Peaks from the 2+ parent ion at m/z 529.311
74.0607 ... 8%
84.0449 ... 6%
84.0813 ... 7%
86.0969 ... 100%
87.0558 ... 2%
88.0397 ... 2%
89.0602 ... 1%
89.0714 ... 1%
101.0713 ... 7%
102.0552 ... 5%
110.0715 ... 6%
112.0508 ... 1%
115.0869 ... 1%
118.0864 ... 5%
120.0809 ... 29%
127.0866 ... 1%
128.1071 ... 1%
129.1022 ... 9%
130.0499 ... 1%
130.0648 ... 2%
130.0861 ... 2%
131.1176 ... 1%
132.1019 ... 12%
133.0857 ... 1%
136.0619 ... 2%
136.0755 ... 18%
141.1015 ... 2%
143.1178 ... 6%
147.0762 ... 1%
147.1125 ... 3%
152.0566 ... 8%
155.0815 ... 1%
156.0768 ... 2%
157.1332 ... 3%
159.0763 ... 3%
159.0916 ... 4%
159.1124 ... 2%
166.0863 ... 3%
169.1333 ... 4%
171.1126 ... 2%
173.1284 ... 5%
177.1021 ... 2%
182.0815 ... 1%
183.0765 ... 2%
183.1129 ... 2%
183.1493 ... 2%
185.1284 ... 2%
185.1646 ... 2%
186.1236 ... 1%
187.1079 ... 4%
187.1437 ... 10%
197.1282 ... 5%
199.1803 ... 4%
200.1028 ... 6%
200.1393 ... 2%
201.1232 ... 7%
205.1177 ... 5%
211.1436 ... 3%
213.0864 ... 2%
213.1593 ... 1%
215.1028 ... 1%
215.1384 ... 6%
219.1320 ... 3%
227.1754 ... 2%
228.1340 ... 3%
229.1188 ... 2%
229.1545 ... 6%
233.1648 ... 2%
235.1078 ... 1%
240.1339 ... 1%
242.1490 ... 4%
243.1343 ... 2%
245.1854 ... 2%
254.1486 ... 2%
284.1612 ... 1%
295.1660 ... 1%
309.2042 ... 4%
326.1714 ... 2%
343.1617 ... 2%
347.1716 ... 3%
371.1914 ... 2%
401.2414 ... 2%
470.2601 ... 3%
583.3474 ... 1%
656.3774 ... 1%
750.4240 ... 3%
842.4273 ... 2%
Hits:
#1 LQEVIETLL, probability 0.70
Interpreted peaks: y1 +L (132.1019); y2 +L (245.1854); b2 +LQ (242.1490); b3 +E (371.1914); b4 +V (470.2601); b5 +I (583.3474); y2-H2O (227.1754); imm T (74.0607); imm E-H2O (84.0449); imm L/I (86.0969); imm Q (101.0713); imm E (102.0552)

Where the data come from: This one is from Mus musculus. The sample: strain: NOD; material: pancreatic islets. The sample was digested using trypsin. Source instrument: timsTOF. Peaks come from MaxQuant's processed lists, in which most multiply charged fragments are given as 1+.